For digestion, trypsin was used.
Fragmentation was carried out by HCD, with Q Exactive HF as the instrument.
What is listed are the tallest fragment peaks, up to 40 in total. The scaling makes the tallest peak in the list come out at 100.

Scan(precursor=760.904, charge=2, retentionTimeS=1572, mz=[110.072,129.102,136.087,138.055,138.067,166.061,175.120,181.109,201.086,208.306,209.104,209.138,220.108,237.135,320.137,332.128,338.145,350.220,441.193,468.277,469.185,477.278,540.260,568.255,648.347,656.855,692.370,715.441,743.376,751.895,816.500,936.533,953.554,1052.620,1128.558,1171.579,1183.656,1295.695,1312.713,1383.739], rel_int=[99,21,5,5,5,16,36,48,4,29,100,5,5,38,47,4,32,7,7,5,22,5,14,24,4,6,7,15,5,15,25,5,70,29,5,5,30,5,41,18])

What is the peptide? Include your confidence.
HAEMVHTGLKLER, probability 99%

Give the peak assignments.
  175.120 y1
  715.441 y6
  816.500 y7
  953.554 y8
  477.278 y8²⁺
  1052.620 y9
  1183.656 y10
  1312.713 y11
  656.855 y11²⁺
  1383.739 y12
  692.370 y12²⁺
  209.104 b2
  338.145 b3
  469.185 b4
  568.255 b5
  936.533 y8-NH3
  468.277 y8-H2O²⁺
  1295.695 y11-NH3
  648.347 y11-NH3²⁺
  320.137 b3-H2O
  181.109 a2
  441.193 a4
  540.260 a5
  751.895 parent-H2O²⁺
  201.086 internal AE
  209.138 internal VH-CO
  237.135 internal VH
  332.128 internal AEM
  110.072 imm. H

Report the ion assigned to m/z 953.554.
The ion at m/z 953.554 is y8, corresponding to the last 8 residues (HTGLKLER), charge 1+.